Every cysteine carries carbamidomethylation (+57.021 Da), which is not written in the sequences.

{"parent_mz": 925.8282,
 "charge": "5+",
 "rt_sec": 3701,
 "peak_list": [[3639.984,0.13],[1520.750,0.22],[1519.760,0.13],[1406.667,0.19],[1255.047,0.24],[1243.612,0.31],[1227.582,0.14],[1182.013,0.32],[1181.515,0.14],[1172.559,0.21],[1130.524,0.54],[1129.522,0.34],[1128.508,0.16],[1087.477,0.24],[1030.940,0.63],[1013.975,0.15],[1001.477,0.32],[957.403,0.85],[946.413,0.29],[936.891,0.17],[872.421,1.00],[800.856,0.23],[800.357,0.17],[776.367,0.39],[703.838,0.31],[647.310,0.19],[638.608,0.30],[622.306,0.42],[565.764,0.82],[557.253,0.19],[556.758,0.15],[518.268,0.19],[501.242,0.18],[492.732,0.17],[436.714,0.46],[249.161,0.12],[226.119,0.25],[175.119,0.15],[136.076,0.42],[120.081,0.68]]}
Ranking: {"RPSYTNGPQEIYIQQGNGIFGMIFPGCPSTYQEPQESQQR + a sodium ion in place of a proton (+21.982 Da) (site open)": 0.40}
Precursor neutral mass: 4624.105 Da
Fragment matches:
- 120.081: immonium F
- 136.076: immonium Y
- 175.119: y1
- 226.119: internal PQ
- 436.714: y7++
- 492.732: b9-NH3++
- 501.242: b9++
- 518.268: y4
- 556.758: b10-H2O++
- 557.253: b10-NH3++
- 565.764: b10++
- 622.306: b11++
- 647.310: y5
- 703.838: b12++
- 776.367: b7
- 800.357: y13++
- 800.856: y13++ isotope
- 872.421: y7
- 957.403: y16++
- 1001.477: b9
- 1030.940: y17++
- 1087.477: y18++
- 1130.524: b10
- 1181.515: y20++
- 1182.013: y20++ isotope
- 1243.612: b11
- 1255.047: y21++
- 1406.667: b12
- 1519.760: b13
- 1520.750: b13 isotope

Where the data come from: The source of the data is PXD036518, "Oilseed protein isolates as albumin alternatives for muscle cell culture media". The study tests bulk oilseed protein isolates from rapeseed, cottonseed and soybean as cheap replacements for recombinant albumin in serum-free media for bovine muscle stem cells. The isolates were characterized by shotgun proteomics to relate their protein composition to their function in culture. Sample details: organism: Glycine max; material: soybean protein isolate; extract: alkaline extraction, acid precipitation, soluble at pH 7.2, ultrafiltration 3 kDa. Protease: trypsin. MS/MS on Orbitrap Exploris 480, fragmentation by HCD.